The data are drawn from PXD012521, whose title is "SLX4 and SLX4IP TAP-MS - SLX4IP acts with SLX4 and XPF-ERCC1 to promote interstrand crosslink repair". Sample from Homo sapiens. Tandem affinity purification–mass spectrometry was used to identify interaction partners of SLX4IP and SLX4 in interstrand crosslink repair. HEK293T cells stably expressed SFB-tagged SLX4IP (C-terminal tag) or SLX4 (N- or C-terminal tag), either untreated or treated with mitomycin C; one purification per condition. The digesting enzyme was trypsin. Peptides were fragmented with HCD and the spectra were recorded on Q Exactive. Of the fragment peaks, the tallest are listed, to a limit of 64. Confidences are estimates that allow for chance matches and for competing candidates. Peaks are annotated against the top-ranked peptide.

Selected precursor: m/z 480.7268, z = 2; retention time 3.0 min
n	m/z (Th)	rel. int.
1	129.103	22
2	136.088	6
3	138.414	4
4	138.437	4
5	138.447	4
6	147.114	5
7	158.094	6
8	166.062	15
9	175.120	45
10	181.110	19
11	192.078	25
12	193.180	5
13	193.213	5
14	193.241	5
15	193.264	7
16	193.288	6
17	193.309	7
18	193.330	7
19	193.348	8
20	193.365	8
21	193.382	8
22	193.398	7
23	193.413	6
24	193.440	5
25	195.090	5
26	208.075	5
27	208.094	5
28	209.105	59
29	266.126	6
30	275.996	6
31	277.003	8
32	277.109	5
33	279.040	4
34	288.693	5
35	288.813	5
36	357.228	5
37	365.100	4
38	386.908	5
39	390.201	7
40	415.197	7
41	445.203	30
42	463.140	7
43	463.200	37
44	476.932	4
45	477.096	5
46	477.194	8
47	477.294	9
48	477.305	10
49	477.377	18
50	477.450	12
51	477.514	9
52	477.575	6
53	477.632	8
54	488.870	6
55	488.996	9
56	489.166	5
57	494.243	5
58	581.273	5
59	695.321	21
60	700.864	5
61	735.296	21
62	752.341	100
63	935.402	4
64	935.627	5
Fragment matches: 175.120 = y(1), 494.243 = y(4), 581.273 = y(5), 695.321 = y(6), 752.341 = y(7), 445.203 = y(8)^2, 209.105 = b(2), 266.126 = b(3), 158.094 = y(1)-17, 181.110 = a(2), 195.090 = HG internal
Rank 1: AHGNSGM(+31.99)VR
Chance of being right: 0.85
Could also be: none found
Explained intensity: 41% | Bond coverage: 6 of 8 | Protein: Large ribosomal subunit protein eL33 (RPL35A, P18077) | Protein positions: 77-85 | Taxon: Homo sapiens | Neutral mass: 959.439 Da